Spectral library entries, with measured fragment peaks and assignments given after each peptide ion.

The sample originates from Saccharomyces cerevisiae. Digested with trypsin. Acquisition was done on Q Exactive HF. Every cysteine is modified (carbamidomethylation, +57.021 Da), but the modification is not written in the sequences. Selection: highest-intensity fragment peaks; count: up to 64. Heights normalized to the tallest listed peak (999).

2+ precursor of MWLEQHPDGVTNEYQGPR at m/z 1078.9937
peak_mz = 151.371 | intensity = 38; peak_mz = 157.097 | intensity = 38 | ann = int(GV); peak_mz = 166.534 | intensity = 44; peak_mz = 217.894 | intensity = 47; peak_mz = 220.120 | intensity = 61; peak_mz = 221.103 | intensity = 67; peak_mz = 227.249 | intensity = 38; peak_mz = 228.134 | intensity = 38;
peak_mz = 235.119 | intensity = 54 | ann = int(HP); peak_mz = 240.134 | intensity = 60; peak_mz = 243.133 | intensity = 40 | ann = int(LE); peak_mz = 245.078 | intensity = 45; peak_mz = 249.099 | intensity = 73; peak_mz = 258.109 | intensity = 52 | ann = int(EQ); peak_mz = 290.132 | intensity = 208 | ann = a2+; peak_mz = 318.126 | intensity = 411 | ann = b2+;
peak_mz = 325.187 | intensity = 55; peak_mz = 329.193 | intensity = 42 | ann = y3+; peak_mz = 332.135 | intensity = 48; peak_mz = 341.608 | intensity = 39; peak_mz = 344.146 | intensity = 49; peak_mz = 371.191 | intensity = 41 | ann = int(LEQ); peak_mz = 422.225 | intensity = 82; peak_mz = 431.211 | intensity = 84 | ann = b3+;
peak_mz = 440.218 | intensity = 38 | ann = y4-NH3+; peak_mz = 560.254 | intensity = 53 | ann = b4+; peak_mz = 600.296 | intensity = 39; peak_mz = 619.308 | intensity = 64; peak_mz = 620.311 | intensity = 87 | ann = y5+; peak_mz = 637.328 | intensity = 55; peak_mz = 788.491 | intensity = 42; peak_mz = 797.370 | intensity = 53;
peak_mz = 822.436 | intensity = 43; peak_mz = 840.426 | intensity = 55; peak_mz = 871.685 | intensity = 42; peak_mz = 930.410 | intensity = 46; peak_mz = 964.443 | intensity = 211 | ann = y8+; peak_mz = 1015.541 | intensity = 50; peak_mz = 1061.560 | intensity = 85; peak_mz = 1076.505 | intensity = 49;
peak_mz = 1086.513 | intensity = 45; peak_mz = 1120.539 | intensity = 701 | ann = y10+; peak_mz = 1235.561 | intensity = 153 | ann = y11+; peak_mz = 1316.609 | intensity = 48; peak_mz = 1332.620 | intensity = 999 | ann = y12+; peak_mz = 1376.615 | intensity = 52; peak_mz = 1469.679 | intensity = 60 | ann = y13+; peak_mz = 1470.689 | intensity = 85 | ann = y13+ isotope;
peak_mz = 1479.877 | intensity = 45; peak_mz = 2001.882 | intensity = 46; peak_mz = 2073.086 | intensity = 54
Confidence: 0.99

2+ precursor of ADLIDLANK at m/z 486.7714
peak_mz = 69.071 | intensity = 20; peak_mz = 70.066 | intensity = 149; peak_mz = 74.061 | intensity = 19; peak_mz = 84.081 | intensity = 96 | ann = imm(K-NH3); peak_mz = 86.097 | intensity = 999 | ann = imm(L/I); peak_mz = 101.071 | intensity = 26; peak_mz = 110.072 | intensity = 61; peak_mz = 115.087 | intensity = 66;
peak_mz = 120.081 | intensity = 120; peak_mz = 129.102 | intensity = 176 | ann = y1-H2O+; peak_mz = 136.076 | intensity = 27; peak_mz = 141.066 | intensity = 113; peak_mz = 147.113 | intensity = 98 | ann = y1+; peak_mz = 157.133 | intensity = 42 | ann = int(LA-CO); peak_mz = 159.076 | intensity = 98 | ann = a2+; peak_mz = 166.086 | intensity = 10;
peak_mz = 169.134 | intensity = 23; peak_mz = 171.149 | intensity = 37; peak_mz = 175.119 | intensity = 43; peak_mz = 183.113 | intensity = 32; peak_mz = 185.128 | intensity = 55 | ann = int(LA); peak_mz = 187.144 | intensity = 112; peak_mz = 197.128 | intensity = 41; peak_mz = 199.180 | intensity = 95;
peak_mz = 201.123 | intensity = 196 | ann = int(DL-CO); peak_mz = 204.134 | intensity = 19; peak_mz = 209.092 | intensity = 25; peak_mz = 213.376 | intensity = 46; peak_mz = 215.139 | intensity = 52; peak_mz = 226.118 | intensity = 75; peak_mz = 229.118 | intensity = 165 | ann = int(DL); peak_mz = 242.150 | intensity = 26;
peak_mz = 243.134 | intensity = 29; peak_mz = 244.128 | intensity = 53 | ann = y2-NH3+; peak_mz = 254.149 | intensity = 62; peak_mz = 258.090 | intensity = 23; peak_mz = 261.156 | intensity = 135 | ann = y2+; peak_mz = 272.159 | intensity = 16 | ann = a3+; peak_mz = 284.140 | intensity = 30; peak_mz = 297.156 | intensity = 19;
peak_mz = 300.155 | intensity = 90 | ann = b3+; peak_mz = 315.166 | intensity = 24 | ann = y3-NH3+; peak_mz = 319.162 | intensity = 10; peak_mz = 332.192 | intensity = 69 | ann = y3+; peak_mz = 342.202 | intensity = 77 | ann = int(DLI); peak_mz = 357.176 | intensity = 19; peak_mz = 361.198 | intensity = 23; peak_mz = 367.233 | intensity = 25;
peak_mz = 445.276 | intensity = 53 | ann = y4+; peak_mz = 560.304 | intensity = 88 | ann = y5+; peak_mz = 644.314 | intensity = 10; peak_mz = 673.389 | intensity = 27 | ann = y6+; peak_mz = 702.402 | intensity = 11
Confidence: 0.99

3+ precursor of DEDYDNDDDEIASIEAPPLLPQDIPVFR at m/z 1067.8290
peak_mz = 226.118 | intensity = 56 | ann = int(PQ); peak_mz = 243.134 | intensity = 25 | ann = int(EI); peak_mz = 245.077 | intensity = 166 | ann = b2+; peak_mz = 251.102 | intensity = 21 | ann = int(DY-CO); peak_mz = 254.150 | intensity = 28; peak_mz = 275.466 | intensity = 16; peak_mz = 279.096 | intensity = 20 | ann = int(DY); peak_mz = 302.787 | intensity = 53;
peak_mz = 305.160 | intensity = 66 | ann = y2-NH3+; peak_mz = 308.197 | intensity = 240 | ann = int(PPL); peak_mz = 322.187 | intensity = 22 | ann = y2+; peak_mz = 324.227 | intensity = 58 | ann = int(PLL); peak_mz = 341.146 | intensity = 144 | ann = int(PQD); peak_mz = 346.088 | intensity = 16 | ann = int(DDD); peak_mz = 360.103 | intensity = 217 | ann = b3+; peak_mz = 393.285 | intensity = 143;
peak_mz = 410.361 | intensity = 16; peak_mz = 421.280 | intensity = 265 | ann = int(PPLL); peak_mz = 426.234 | intensity = 26; peak_mz = 454.228 | intensity = 68 | ann = int(LPQD); peak_mz = 460.132 | intensity = 52 | ann = int(DNDD); peak_mz = 486.268 | intensity = 65 | ann = y8++; peak_mz = 492.317 | intensity = 21; peak_mz = 495.173 | intensity = 22;
peak_mz = 501.281 | intensity = 80 | ann = y4-NH3+; peak_mz = 508.167 | intensity = 23 | ann = int(DYDN); peak_mz = 518.308 | intensity = 336 | ann = y4+; peak_mz = 558.132 | intensity = 24; peak_mz = 579.310 | intensity = 25; peak_mz = 605.182 | intensity = 19; peak_mz = 614.363 | intensity = 25 | ann = y5-NH3+; peak_mz = 620.184 | intensity = 18 | ann = b5-H2O+;
peak_mz = 623.195 | intensity = 19; peak_mz = 631.392 | intensity = 601 | ann = y5+; peak_mz = 673.386 | intensity = 28; peak_mz = 696.405 | intensity = 263 | ann = y12++; peak_mz = 704.198 | intensity = 30; peak_mz = 746.418 | intensity = 71 | ann = y6+; peak_mz = 750.339 | intensity = 16; peak_mz = 761.417 | intensity = 94;
peak_mz = 800.264 | intensity = 17; peak_mz = 805.297 | intensity = 14; peak_mz = 850.237 | intensity = 27 | ann = b7-NH3+; peak_mz = 857.445 | intensity = 20 | ann = y7-NH3+; peak_mz = 874.485 | intensity = 36 | ann = y7+; peak_mz = 904.064 | intensity = 14; peak_mz = 947.253 | intensity = 27; peak_mz = 954.514 | intensity = 26;
peak_mz = 965.268 | intensity = 36 | ann = b8-NH3+; peak_mz = 971.530 | intensity = 999 | ann = y8+; peak_mz = 982.286 | intensity = 22 | ann = b8+; peak_mz = 1080.291 | intensity = 17 | ann = b9-NH3+; peak_mz = 1084.615 | intensity = 135 | ann = y9+; peak_mz = 1197.693 | intensity = 59 | ann = y10+; peak_mz = 1209.338 | intensity = 56 | ann = b10-NH3+; peak_mz = 1226.357 | intensity = 95 | ann = b10+;
peak_mz = 1294.750 | intensity = 217 | ann = y11+; peak_mz = 1322.430 | intensity = 19; peak_mz = 1374.792 | intensity = 29; peak_mz = 1391.803 | intensity = 511 | ann = y12+; peak_mz = 1462.837 | intensity = 62 | ann = y13+; peak_mz = 2048.375 | intensity = 21; peak_mz = 2123.830 | intensity = 18
Confidence: 0.99

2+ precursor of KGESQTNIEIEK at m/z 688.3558
peak_mz = 95.150 | intensity = 42; peak_mz = 101.108 | intensity = 34 | ann = a1+; peak_mz = 102.055 | intensity = 222 | ann = imm(E); peak_mz = 110.072 | intensity = 151; peak_mz = 129.102 | intensity = 999 | ann = y1-H2O+; peak_mz = 141.102 | intensity = 49; peak_mz = 147.113 | intensity = 523 | ann = y1+; peak_mz = 155.118 | intensity = 59;
peak_mz = 171.113 | intensity = 32; peak_mz = 175.119 | intensity = 155; peak_mz = 181.062 | intensity = 32; peak_mz = 183.113 | intensity = 121; peak_mz = 186.123 | intensity = 57 | ann = b2+; peak_mz = 195.113 | intensity = 38; peak_mz = 200.139 | intensity = 611 | ann = int(NI-CO); peak_mz = 204.134 | intensity = 33;
peak_mz = 212.140 | intensity = 54; peak_mz = 214.651 | intensity = 144; peak_mz = 216.098 | intensity = 185 | ann = int(SQ); peak_mz = 228.134 | intensity = 299 | ann = int(NI); peak_mz = 240.134 | intensity = 163; peak_mz = 243.133 | intensity = 128 | ann = int(IE); peak_mz = 244.166 | intensity = 132; peak_mz = 254.149 | intensity = 32;
peak_mz = 258.145 | intensity = 588 | ann = y2-H2O+; peak_mz = 276.155 | intensity = 307 | ann = y2+; peak_mz = 288.202 | intensity = 91; peak_mz = 297.155 | intensity = 94 | ann = b3-H2O+; peak_mz = 315.164 | intensity = 34 | ann = b3+; peak_mz = 327.129 | intensity = 33; peak_mz = 329.182 | intensity = 40 | ann = int(TNI); peak_mz = 340.125 | intensity = 47;
peak_mz = 343.161 | intensity = 103; peak_mz = 344.163 | intensity = 125; peak_mz = 345.165 | intensity = 170; peak_mz = 354.221 | intensity = 50; peak_mz = 367.209 | intensity = 43; peak_mz = 371.228 | intensity = 38 | ann = y3-H2O+; peak_mz = 389.240 | intensity = 197 | ann = y3+; peak_mz = 440.215 | intensity = 35;
peak_mz = 443.270 | intensity = 34; peak_mz = 453.289 | intensity = 34; peak_mz = 461.233 | intensity = 45; peak_mz = 462.238 | intensity = 55; peak_mz = 500.270 | intensity = 58 | ann = y4-H2O+; peak_mz = 518.282 | intensity = 154 | ann = y4+; peak_mz = 526.258 | intensity = 38; peak_mz = 530.255 | intensity = 99 | ann = b5+;
peak_mz = 542.217 | intensity = 37; peak_mz = 613.295 | intensity = 44 | ann = b6-H2O+; peak_mz = 631.305 | intensity = 32 | ann = b6+; peak_mz = 727.336 | intensity = 52 | ann = b7-H2O+; peak_mz = 728.321 | intensity = 124 | ann = b7-NH3+; peak_mz = 745.345 | intensity = 302 | ann = b7+; peak_mz = 830.440 | intensity = 62 | ann = a8+; peak_mz = 846.458 | intensity = 42 | ann = y7+;
peak_mz = 858.431 | intensity = 236 | ann = b8+; peak_mz = 969.465 | intensity = 47 | ann = b9-H2O+; peak_mz = 983.436 | intensity = 39; peak_mz = 987.473 | intensity = 305 | ann = b9+; peak_mz = 1061.557 | intensity = 36 | ann = y9+; peak_mz = 1083.519 | intensity = 40 | ann = b10-NH3+; peak_mz = 1229.603 | intensity = 36 | ann = b11+; peak_mz = 1247.605 | intensity = 105 | ann = y11+
Confidence: 0.99

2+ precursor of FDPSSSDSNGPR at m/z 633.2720
peak_mz = 95.144 | intensity = 61; peak_mz = 99.305 | intensity = 40; peak_mz = 101.071 | intensity = 69; peak_mz = 103.932 | intensity = 46; peak_mz = 110.071 | intensity = 217; peak_mz = 115.236 | intensity = 40; peak_mz = 116.071 | intensity = 67; peak_mz = 120.081 | intensity = 639 | ann = imm(F);
peak_mz = 124.370 | intensity = 39; peak_mz = 129.102 | intensity = 283; peak_mz = 136.076 | intensity = 101; peak_mz = 141.102 | intensity = 58; peak_mz = 147.113 | intensity = 172; peak_mz = 157.097 | intensity = 483 | ann = int(PS-CO); peak_mz = 167.081 | intensity = 93 | ann = int(PS-H2O); peak_mz = 173.128 | intensity = 62;
peak_mz = 175.119 | intensity = 365 | ann = y1+; peak_mz = 185.092 | intensity = 295 | ann = int(PS); peak_mz = 197.128 | intensity = 722; peak_mz = 213.087 | intensity = 71 | ann = int(DP); peak_mz = 215.138 | intensity = 77; peak_mz = 217.097 | intensity = 183; peak_mz = 235.108 | intensity = 175 | ann = a2+; peak_mz = 243.133 | intensity = 54;
peak_mz = 244.165 | intensity = 57; peak_mz = 248.160 | intensity = 175; peak_mz = 254.150 | intensity = 202; peak_mz = 263.102 | intensity = 75 | ann = b2+; peak_mz = 272.159 | intensity = 76; peak_mz = 298.175 | intensity = 93; peak_mz = 302.788 | intensity = 109; peak_mz = 326.171 | intensity = 186;
peak_mz = 329.192 | intensity = 64 | ann = y3+; peak_mz = 355.195 | intensity = 61; peak_mz = 361.243 | intensity = 62; peak_mz = 397.208 | intensity = 85; peak_mz = 502.228 | intensity = 44 | ann = y10++; peak_mz = 528.303 | intensity = 330; peak_mz = 530.267 | intensity = 624 | ann = y5+; peak_mz = 553.272 | intensity = 56;
peak_mz = 645.294 | intensity = 284 | ann = y6+; peak_mz = 662.407 | intensity = 51; peak_mz = 732.325 | intensity = 288 | ann = y7+; peak_mz = 802.349 | intensity = 55; peak_mz = 819.359 | intensity = 725 | ann = y8+; peak_mz = 888.377 | intensity = 80 | ann = y9-H2O+; peak_mz = 906.391 | intensity = 999 | ann = y9+; peak_mz = 1003.443 | intensity = 299 | ann = y10+
Confidence: 0.99